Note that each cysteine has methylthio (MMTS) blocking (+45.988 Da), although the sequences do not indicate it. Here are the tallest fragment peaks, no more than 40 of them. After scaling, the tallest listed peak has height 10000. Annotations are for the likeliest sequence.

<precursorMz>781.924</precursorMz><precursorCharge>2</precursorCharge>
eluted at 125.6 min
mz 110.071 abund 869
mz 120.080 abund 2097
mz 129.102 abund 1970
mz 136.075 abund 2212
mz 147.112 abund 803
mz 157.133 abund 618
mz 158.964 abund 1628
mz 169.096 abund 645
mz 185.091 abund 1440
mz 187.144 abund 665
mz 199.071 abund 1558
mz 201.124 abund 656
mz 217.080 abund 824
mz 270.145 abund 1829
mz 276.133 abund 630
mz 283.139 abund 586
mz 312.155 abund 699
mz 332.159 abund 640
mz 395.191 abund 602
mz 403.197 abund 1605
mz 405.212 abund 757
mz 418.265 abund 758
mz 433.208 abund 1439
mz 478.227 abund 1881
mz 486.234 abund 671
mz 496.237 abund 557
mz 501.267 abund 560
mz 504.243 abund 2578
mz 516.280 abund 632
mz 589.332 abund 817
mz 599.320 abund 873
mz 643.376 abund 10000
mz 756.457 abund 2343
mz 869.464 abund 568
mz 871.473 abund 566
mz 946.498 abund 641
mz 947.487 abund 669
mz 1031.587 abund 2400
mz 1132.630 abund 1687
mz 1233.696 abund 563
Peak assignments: 120.080 -> imm(F); 129.102 -> y1-H2O; 147.112 -> y1; 199.071 -> b2-H2O; 201.124 -> int. SL; 217.080 -> b2; 276.133 -> int. FQ; 283.139 -> int. PQG; 312.155 -> b3-H2O; 418.265 -> y4; 478.227 -> int. TTFQ; 643.376 -> y6; 756.457 -> y7; 1031.587 -> y9; 1132.630 -> y10; 1233.696 -> y11
Best candidate: ESLTTFQIPQGLTK
Estimated confidence: 0.99
Elemental formula: C70H115N17O23; Calculated mass: 1561.8352 Da; Explained intensity: 55%; Backbone bonds with an ion: 8 of 13; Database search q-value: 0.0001; Taxon: Saccharomyces cerevisiae; Order not fixed by the main ion series: E1-S2, F6-Q7, P9-Q10, G11-T13

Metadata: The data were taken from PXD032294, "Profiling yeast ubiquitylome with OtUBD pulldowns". This sample is of Saccharomyces cerevisiae origin. Experimental condition: material: whole cell lysate, affinity pulldown eluate; medium: YPD; time: mid-exponential phase. The protein sample was treated with trypsin for digestion. These spectra were measured on Q Exactive.